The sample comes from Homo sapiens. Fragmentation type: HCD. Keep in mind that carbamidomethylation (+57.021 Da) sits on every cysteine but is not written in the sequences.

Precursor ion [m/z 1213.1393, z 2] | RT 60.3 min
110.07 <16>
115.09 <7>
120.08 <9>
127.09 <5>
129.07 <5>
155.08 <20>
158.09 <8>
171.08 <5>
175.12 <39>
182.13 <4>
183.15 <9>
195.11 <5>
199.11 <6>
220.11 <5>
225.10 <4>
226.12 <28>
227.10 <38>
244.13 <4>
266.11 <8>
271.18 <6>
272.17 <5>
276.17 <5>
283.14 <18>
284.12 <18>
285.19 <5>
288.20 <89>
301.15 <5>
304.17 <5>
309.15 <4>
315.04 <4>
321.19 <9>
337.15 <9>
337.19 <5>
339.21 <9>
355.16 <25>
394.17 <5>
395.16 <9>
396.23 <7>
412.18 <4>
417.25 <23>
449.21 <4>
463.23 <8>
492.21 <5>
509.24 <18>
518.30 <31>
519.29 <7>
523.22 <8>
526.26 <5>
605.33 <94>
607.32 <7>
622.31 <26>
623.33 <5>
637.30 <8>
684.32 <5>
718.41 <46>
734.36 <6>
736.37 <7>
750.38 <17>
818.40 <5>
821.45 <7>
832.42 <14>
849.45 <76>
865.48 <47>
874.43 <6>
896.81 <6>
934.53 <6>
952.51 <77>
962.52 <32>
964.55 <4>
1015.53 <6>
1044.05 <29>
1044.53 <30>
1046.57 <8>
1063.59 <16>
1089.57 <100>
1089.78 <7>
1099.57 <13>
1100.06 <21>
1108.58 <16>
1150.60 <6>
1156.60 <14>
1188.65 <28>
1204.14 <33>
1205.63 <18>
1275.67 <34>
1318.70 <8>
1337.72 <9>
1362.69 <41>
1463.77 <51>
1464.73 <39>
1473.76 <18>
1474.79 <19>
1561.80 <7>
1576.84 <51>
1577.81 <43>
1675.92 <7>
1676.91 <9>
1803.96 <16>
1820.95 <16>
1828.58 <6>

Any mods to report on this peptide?
No.

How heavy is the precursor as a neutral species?
2424.264 Da, obtained as 2 × (m/z − 1.00728).

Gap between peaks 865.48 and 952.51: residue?
That is a gap of 87.03, so it matches serine (S) (residue mass 87.03).

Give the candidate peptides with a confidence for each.
LPQGPEQVLTSSVHSFLSTELR (0.99)

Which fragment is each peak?
y1+ (175.12), y2+ (288.20), y3+ (417.25), y4+ (518.30), y5+ (605.33), y6+ (718.41), y7+ (865.48), y8+ (952.51), y9+ (1089.57), y10+ (1188.65), y11+ (1275.67), y12+ (1362.69), y13+ (1463.77), y14+ (1576.84), y15+ (1675.92), y16+ (1803.96), y18++ (1015.53), y19++ (1044.05), y21++ (1156.60), b3+ (339.21), b4+ (396.23), b6+ (622.31), b7+ (750.38), b8+ (849.45), b9+ (962.52), b10+ (1063.59), b11+ (1150.60), b14+ (1473.76), b17+ (1820.95), y1-NH3+ (158.09), y2-NH3+ (271.18), y20-NH3++ (1099.57), b3-H2O+ (321.19), b8-NH3+ (832.42), b10-NH3+ (1046.57), b13-H2O+ (1318.70), a2+ (183.15), a8+ (821.45), p-H2O++ (1204.14), internal GP-CO (127.09), internal GP (155.08), internal PE-CO (199.11), internal HS (225.10), internal PQ (226.12), internal PE (227.10), internal GPE-H2O (266.11), internal PQG (283.14), internal GPE (284.12), internal PEQ-H2O (337.15), internal PEQ (355.16), internal QGPE (412.18), internal PQGPE (509.24), internal PQGPEQ (637.30), H immonium (110.07), F immonium (120.08), y20-NH3++ 13C (1100.06), y15+ 13C (1676.91)

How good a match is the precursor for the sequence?
Using the theoretical m/z of 1213.1397, one obtains an error of -0.3 ppm.

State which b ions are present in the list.
b3, b4, b6, b7, b8, b9, b10, b11, b14 and b17.